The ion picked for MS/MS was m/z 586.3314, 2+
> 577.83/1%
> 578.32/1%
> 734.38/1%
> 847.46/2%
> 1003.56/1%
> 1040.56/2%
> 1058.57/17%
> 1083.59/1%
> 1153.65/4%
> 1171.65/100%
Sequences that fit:
* APRLGSRSQSL (confidence 0.90)
Molecular formula: C48H86N18O16; Calculated monoisotopic mass: 1170.6469 Da; Precursor mass error: +1.1 ppm; Matched intensity: 84%; Bond coverage: 4 of 10; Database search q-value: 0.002; Protein match: Phosphatidylinositide phosphatase SAC2 (INPP5F, Q9Y2H2); Location: 898-908; Species: Homo sapiens; Measured neutral mass: 1170.648 Da; Stretches of unproven order: A1-P2, G5-S10
Assigned peaks: precursor-NH3++ 577.83, y7 734.38, y8 847.46, y9 1003.56, b10 1040.56, y10-NH3 1083.59, precursor 1171.65

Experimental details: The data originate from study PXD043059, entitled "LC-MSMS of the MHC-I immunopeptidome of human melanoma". Species of origin: Homo sapiens. Conditions of this sample: extract: MHC class I immunoprecipitated peptides. Data were acquired on peptides that had not been treated with a protease. Recorded on orbitrap.